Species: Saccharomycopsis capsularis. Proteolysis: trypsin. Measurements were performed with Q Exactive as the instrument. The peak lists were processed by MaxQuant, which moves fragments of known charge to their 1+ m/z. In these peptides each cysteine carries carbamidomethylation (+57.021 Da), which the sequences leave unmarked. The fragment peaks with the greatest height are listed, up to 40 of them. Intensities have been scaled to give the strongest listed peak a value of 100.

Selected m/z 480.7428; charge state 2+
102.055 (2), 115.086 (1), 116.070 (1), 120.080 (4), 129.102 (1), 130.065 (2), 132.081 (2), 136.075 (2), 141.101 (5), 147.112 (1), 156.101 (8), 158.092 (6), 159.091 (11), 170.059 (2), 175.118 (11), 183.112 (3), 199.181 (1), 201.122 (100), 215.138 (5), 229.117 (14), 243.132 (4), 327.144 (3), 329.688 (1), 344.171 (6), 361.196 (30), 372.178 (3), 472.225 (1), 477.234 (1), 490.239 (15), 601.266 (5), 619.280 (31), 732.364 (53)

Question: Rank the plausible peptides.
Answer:
1. DLIEEWR - near certain, 98%

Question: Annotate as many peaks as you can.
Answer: a2 (201.122), y5 (732.364), y4 (619.280), y2 (361.196), y3 (490.239), b2 (229.117), Imm-W (159.091), y1 (175.118), y1-NH3 (158.092), y2-NH3 (344.171), internal IE-CO (215.138), y4-H2O (601.266), internal IE (243.132), Imm-E (102.055), p-NH3++ (472.225)

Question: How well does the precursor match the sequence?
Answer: Calculation gives m/z 480.7429, hence an error of -0.2 ppm.

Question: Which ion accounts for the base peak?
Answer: The ion at m/z 201.122 is a2, corresponding to the first 2 residues (DL), charge 1+, minus CO.

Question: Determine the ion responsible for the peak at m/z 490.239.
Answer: The m/z 490.239 peak is y3, meaning the last 3 residues (EWR), charge 1+.